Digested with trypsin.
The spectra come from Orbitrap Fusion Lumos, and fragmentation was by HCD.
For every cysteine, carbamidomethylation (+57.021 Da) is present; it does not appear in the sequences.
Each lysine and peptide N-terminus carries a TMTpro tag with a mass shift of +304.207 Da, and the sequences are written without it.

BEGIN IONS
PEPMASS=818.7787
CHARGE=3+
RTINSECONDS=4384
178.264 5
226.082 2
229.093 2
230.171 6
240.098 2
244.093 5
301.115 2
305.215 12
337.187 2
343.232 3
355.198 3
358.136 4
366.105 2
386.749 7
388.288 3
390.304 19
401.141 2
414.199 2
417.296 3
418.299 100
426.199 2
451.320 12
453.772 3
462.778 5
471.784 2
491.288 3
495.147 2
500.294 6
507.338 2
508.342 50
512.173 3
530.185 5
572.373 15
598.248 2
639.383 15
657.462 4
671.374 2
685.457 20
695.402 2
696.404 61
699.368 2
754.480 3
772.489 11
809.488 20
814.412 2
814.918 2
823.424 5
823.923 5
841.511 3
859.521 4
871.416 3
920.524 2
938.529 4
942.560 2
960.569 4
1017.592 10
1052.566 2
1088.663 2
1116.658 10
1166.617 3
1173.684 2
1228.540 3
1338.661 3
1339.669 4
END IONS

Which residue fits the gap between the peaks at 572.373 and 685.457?
It works out to 113.084, which fits leucine or isoleucine (L/I) (residue mass 113.084).

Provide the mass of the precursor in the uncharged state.
With 1.00728 as the proton mass, (m/z − 1.00728) × 3 = 2453.314 Da.

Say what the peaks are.
- y1, 451.320
- y2, 508.342
- y3, 639.383
- y4, 696.404
- y5, 809.488
- y6, 938.529
- y7, 1052.566
- y9, 1166.617
- y11, 1338.661
- b1, 418.299
- b3, 572.373
- b4, 685.457
- b5, 772.489
- b6, 859.521
- b7, 960.569
- b8, 1017.592
- b9, 1116.658
- b10, 1173.684
- y6-18, 920.524
- b5-18, 754.480
- b6-18, 841.511
- b7-18, 942.560
- a1, 390.304
- a4, 657.462
- a9, 1088.663
- int(NE-18), 226.082
- int(GGN), 229.093
- int(NE), 244.093
- int(GNE), 301.115
- int(PGIS), 355.198
- int(GGNE), 358.136
- int(GNEL), 414.199
- cleaved tag, 305.215
- y11 M+1, 1339.669

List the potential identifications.
IPGISSTGVGDGGNELGMGK
Match confidence: 99%
Competing matches: none

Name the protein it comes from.
D-glutamate cyclase, mitochondrial (Dglucy, Q8BH86), residues 471 to 490.

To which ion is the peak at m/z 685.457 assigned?
The peak at m/z 685.457 belongs to b4, i.e. the first 4 residues (IPGI), charge 1+.